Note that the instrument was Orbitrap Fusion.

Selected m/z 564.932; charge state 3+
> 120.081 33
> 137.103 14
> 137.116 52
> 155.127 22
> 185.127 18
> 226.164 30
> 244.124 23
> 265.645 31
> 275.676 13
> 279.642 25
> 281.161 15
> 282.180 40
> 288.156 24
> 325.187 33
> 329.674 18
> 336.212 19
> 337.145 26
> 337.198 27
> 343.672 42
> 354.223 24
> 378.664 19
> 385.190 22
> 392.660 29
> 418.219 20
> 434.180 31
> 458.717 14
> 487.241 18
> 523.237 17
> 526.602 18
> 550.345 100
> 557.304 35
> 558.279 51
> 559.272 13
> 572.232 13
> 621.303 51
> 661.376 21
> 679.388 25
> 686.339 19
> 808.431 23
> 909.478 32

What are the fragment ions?
m/z 550.345: y5
m/z 137.116: y1-H2O
m/z 621.303: b11-H3PO4++
m/z 558.279: b5-H3PO4
m/z 343.672: b6-H3PO4++
m/z 325.187: internal PVQ
m/z 909.478: y8
m/z 434.180: b7-H2O++
m/z 226.164: y2
m/z 392.660: b6++
m/z 337.198: y3-NH3
m/z 679.388: y6
m/z 279.642: b5-H3PO4++
m/z 354.223: y3
m/z 808.431: y7
m/z 244.124: b4-H3PO4++
m/z 155.127: y1
m/z 661.376: y6-H2O
m/z 418.219: b3
m/z 686.339: b6-H3PO4
m/z 336.212: y3-H2O
m/z 487.241: b4-H3PO4
m/z 523.237: b9-H3PO4++
m/z 281.161: b2
m/z 458.717: b8-H3PO4++
m/z 572.232: b9++
m/z 275.676: y5++

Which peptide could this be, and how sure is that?
1. NR(+10)HS(ph)AQTEEPVQAK(+8): near certain, 99%

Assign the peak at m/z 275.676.
The ion y5++ accounts for m/z 275.676: the last 5 residues (PVQAK), charge 2+.

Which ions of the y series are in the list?
y1, y2, y3, y5, y6, y7 and y8.

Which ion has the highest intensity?
That's y5 at m/z 550.345, in other words the last 5 residues (PVQAK), charge 1+.

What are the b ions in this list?
b2, b3, b6 and b9.